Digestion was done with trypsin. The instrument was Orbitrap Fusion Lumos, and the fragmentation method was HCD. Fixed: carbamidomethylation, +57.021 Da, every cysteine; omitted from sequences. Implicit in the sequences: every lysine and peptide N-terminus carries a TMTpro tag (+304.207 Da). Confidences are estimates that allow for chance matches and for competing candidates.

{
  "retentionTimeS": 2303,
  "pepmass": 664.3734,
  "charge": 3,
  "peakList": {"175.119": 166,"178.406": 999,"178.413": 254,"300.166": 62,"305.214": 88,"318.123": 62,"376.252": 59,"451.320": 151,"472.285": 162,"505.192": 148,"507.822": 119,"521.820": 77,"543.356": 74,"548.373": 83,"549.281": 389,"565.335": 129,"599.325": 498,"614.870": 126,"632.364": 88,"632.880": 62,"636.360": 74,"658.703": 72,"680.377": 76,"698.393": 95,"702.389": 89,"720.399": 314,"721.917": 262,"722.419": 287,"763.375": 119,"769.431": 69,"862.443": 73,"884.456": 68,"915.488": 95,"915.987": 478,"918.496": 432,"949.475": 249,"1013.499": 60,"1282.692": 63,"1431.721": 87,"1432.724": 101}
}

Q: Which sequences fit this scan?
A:
* RVPTANVSVVDLTCR (secure)

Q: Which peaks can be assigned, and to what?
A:
ion	m/z
y1+	175.119
whole tag	305.214
y2-NH3+	318.123
b6++	472.285
b7++	521.820
b2-NH3+	543.356
y4+	549.281
b8++	565.335
b9++	614.870
b11++	721.917
b11++ isotope	722.419
y6+	763.375
y7+	862.443
y8+	949.475
y13+	1431.721
y13+ isotope	1432.724